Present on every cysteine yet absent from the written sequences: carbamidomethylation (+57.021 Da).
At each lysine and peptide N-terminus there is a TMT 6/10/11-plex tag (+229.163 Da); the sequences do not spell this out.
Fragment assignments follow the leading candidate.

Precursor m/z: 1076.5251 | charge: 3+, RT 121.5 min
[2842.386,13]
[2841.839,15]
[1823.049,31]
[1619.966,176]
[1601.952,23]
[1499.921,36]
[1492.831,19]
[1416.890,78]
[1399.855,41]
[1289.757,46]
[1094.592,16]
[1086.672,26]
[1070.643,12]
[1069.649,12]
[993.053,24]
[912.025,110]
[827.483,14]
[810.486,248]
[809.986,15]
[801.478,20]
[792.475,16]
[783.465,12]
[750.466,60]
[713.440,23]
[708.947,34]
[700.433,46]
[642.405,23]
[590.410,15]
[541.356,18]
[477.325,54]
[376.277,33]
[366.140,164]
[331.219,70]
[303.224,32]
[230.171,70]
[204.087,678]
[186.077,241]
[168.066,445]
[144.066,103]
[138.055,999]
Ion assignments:
376.277,y1+ +K
477.325,y2+ +T
590.410,y3+ +I
1086.672,y8+
331.219,b1+ +T
541.356,b3+ +PL
642.405,b4+ +T
713.440,b5+ +A
827.483,b6+ +N
1069.649,y8-NH3+
303.224,a1+
138.055,ox HexNAc fragment
144.066,ox HexNAc fragment
168.066,ox HexNAc-2H2O
186.077,ox HexNAc-H2O
204.087,ox HexNAc
366.140,ox HexHexNAc
708.947,Y0++
810.486,Y1++
912.025,Y2++
993.053,Y3++
1416.890,Y0+
1619.966,Y1+
1823.049,Y2+
230.171,whole tag
1070.643,y8-NH3+ isotope
Candidates, best first:
1) TPLTANITK plus an N-glycan near 1810 Da; its composition is open, taking the precursor as the M+1 isotope peak (prob. 90%)
Observed mass: 3226.553 Da

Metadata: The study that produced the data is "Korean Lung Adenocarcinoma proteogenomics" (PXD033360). Taxon: Homo sapiens. Conditions of this sample: material: lung tissue; clinical group: never-smoker lung adenocarcinoma without EGFR or ALK alteration; extract: tryptic peptides, high-pH reversed-phase fraction, global proteome; fraction: 9. Peptides were generated by digestion with trypsin. Instrument: Q Exactive; fragmentation: HCD.